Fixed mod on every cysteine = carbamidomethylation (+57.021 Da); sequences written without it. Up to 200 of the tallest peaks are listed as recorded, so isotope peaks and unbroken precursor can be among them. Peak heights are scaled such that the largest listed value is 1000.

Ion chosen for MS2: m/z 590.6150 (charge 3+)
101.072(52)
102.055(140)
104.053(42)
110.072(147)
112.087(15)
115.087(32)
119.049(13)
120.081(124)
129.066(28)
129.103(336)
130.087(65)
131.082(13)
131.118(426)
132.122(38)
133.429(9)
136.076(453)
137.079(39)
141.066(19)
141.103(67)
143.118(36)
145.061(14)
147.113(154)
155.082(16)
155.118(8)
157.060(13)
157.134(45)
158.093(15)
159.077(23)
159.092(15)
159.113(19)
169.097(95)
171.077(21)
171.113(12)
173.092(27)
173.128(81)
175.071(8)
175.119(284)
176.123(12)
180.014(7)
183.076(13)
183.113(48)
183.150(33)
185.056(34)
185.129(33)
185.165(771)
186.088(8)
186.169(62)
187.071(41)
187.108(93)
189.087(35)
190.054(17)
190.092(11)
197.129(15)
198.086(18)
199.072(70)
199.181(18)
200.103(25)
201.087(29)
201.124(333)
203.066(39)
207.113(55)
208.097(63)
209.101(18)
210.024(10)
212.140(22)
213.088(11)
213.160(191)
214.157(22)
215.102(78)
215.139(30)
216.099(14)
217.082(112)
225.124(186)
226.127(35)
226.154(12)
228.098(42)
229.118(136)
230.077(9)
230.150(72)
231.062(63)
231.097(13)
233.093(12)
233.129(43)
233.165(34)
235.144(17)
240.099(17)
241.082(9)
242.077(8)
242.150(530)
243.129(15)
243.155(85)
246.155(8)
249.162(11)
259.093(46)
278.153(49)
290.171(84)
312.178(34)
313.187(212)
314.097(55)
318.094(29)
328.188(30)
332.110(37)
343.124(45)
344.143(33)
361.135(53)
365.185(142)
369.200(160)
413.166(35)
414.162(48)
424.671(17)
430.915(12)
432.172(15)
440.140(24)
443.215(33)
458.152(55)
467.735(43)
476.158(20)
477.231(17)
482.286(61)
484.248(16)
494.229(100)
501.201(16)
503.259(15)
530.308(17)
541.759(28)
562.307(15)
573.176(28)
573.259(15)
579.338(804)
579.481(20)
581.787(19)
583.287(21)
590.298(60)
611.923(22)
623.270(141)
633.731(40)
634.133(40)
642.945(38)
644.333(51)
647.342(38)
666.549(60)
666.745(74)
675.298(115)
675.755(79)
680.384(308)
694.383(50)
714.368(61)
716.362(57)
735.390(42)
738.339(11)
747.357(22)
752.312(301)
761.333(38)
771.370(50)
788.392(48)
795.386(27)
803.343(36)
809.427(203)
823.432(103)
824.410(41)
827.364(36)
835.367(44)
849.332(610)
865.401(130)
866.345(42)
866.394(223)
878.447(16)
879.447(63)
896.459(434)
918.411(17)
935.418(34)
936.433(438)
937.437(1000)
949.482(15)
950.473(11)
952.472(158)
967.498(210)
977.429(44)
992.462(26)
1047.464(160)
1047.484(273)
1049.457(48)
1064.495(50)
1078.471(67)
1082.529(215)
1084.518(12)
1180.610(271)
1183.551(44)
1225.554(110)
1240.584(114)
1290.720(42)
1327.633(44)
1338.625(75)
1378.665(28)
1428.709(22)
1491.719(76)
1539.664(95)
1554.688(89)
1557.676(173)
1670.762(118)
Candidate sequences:
#1 VLDDSGTDASETPLGHR: secure, 99%
PTMs: none
Calculated monoisotopic mass: 1768.8228 Da
Precursor mass error: +0.2 ppm
Matched intensity: 30%
Cleavages seen: 15 of 16
Measured neutral mass: 1768.823 Da
Assigned peaks:
- y5, 579.34
- a2, 185.17
- y8, 896.46
- y6, 680.38
- y1, 175.12
- y10, 1082.53
- y9, 967.50
- y7, 809.43
- b2, 213.16
- y15, 1557.68
- y3, 369.20
- Imm-H, 110.07
- Imm-E, 102.06
- y16, 1670.76
- y12, 1240.58
- y15-18, 1539.66
- y5^2, 290.17
- a2 isotope, 186.17
- y4, 482.29
- internal DSGT, 361.14
- y13, 1327.63
- y4-17^2, 233.13
- b8, 803.34
- y16-17^2, 827.36
- y2, 312.18
- internal LDD, 344.14
- b4, 443.22
- b3, 328.19
- internal DDS, 318.09
- y11-18^2, 583.29
- y8-18, 878.45
- y9^2, 484.25
- y9-18, 949.48
- Imm-R-17, 112.09
- y1-17, 158.09
- y5-17, 562.31
- y1 isotope, 176.12
- y9-17, 950.47

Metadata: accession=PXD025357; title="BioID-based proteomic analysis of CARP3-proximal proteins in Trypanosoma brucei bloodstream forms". The specimen is from Trypanosoma brucei. Sample conditions: material: cells; time: bloodstream form. Digest: trypsin. Tandem mass spectra were obtained on Q Exactive. Where isotope peaks gave a fragment's charge, it was converted to its singly charged m/z.